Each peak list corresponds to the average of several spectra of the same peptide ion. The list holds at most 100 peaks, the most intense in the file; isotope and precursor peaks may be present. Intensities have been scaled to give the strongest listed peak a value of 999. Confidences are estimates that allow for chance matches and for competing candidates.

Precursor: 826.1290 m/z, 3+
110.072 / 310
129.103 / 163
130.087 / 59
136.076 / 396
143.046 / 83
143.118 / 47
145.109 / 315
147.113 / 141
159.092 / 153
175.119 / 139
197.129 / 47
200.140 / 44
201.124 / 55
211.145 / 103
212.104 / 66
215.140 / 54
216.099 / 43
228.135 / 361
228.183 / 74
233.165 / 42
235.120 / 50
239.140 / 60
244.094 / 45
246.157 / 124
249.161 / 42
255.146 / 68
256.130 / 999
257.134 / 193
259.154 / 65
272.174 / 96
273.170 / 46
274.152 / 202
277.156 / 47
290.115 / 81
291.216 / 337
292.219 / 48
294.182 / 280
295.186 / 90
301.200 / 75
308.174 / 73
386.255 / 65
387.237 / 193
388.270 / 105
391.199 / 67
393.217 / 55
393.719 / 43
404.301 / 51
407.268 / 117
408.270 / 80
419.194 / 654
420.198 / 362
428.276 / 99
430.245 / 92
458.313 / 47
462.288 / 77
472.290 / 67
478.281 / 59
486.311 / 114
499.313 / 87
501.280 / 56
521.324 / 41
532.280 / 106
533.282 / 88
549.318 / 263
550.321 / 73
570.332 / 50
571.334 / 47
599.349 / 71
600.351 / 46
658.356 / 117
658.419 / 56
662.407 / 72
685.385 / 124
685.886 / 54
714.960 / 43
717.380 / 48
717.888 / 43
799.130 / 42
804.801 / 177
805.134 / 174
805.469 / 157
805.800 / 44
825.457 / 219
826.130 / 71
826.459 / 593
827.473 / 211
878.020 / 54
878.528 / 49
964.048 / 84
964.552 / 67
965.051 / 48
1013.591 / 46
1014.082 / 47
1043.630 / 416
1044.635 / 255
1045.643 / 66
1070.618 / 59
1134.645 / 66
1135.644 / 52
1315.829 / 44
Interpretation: (+144.10)-ELVGDM(+15.99)NELK(+144.10)PTFLITVPR - near certain, 99%
PTMs: an iTRAQ 4-plex tag on the N-terminus, oxidation on M6 and an iTRAQ 4-plex tag on K10; Chemical formula: C106[13C]6H186N26[15N]2O32S; Explained intensity: 27%; Order not shown by the fragments: G4-D5, M6-E8, P11-I15, T16-V17
Assignments: 175.12 y1, 272.17 y2, 472.29 y4, 1043.63 y9, 1315.83 y10, 658.42 y10++, 714.96 y11++, 274.15 b1, 387.24 b2, 486.31 b3, 658.36 b5, 717.38 b10++, 255.15 y2-NH3, 228.14 y4-NH3++, 246.16 a1, 458.31 a3, 804.80 p-CH4SO+++, 826.13 p+++, 145.11 tag ion, 717.89 b10++ M+1, 805.13 p-CH4SO+++ M+1, 805.47 p-CH4SO+++ M+2, 805.80 p-CH4SO+++ M+3, 1044.64 y9 M+1, 1045.64 y9 M+2

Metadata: organism=Plasmodium falciparum. The experiment used HCD for fragmentation.